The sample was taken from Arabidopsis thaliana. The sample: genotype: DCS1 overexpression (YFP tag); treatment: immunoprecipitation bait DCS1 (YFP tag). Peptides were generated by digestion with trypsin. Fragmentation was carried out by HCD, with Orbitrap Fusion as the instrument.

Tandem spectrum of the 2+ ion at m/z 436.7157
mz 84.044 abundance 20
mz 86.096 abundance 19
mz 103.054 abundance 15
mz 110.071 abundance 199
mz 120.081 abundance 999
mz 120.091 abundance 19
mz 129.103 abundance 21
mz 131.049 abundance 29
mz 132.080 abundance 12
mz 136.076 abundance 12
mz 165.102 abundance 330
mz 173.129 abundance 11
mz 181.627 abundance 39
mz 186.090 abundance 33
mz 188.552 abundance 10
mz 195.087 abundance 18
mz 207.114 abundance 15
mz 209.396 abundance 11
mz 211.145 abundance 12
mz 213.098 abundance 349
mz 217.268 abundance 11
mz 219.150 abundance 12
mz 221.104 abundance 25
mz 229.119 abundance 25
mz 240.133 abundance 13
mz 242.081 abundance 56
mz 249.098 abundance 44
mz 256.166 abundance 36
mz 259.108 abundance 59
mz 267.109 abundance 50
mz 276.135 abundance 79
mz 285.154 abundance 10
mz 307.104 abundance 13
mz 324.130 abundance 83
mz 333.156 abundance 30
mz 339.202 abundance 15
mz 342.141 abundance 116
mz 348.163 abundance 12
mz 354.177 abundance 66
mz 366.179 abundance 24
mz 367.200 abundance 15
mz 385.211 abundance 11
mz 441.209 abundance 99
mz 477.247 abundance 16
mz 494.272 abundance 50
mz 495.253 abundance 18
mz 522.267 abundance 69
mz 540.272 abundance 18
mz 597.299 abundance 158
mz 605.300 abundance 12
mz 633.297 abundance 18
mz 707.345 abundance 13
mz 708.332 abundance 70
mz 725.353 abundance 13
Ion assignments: immonium E-H2O at 84.044, immonium H at 110.071, immonium F at 120.081, y2-H2O at 195.087, y2 at 213.098, VE internal at 229.119, EH-H2O internal at 249.098, GVV internal at 256.166, b2-NH3 at 259.108, EH internal at 267.109, b2 at 276.135, QGV internal at 285.154, y3-H2O at 324.130, b3 at 333.156, y3 at 342.141, y7-H2O^2+ at 354.177, VEH internal at 366.179, y4 at 441.209, y5-H2O at 522.267, y5 at 540.272, y6 at 597.299, y7-H2O at 707.345, y7-NH3 at 708.332, y7 at 725.353
ID: FQGVVEHG (confidence 0.99)
Precursor error: -2.3 ppm
Share of listed intensity explained: 75%
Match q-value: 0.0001
Observed mass: 871.417 Da
Residues the ladder does not order: H7-G8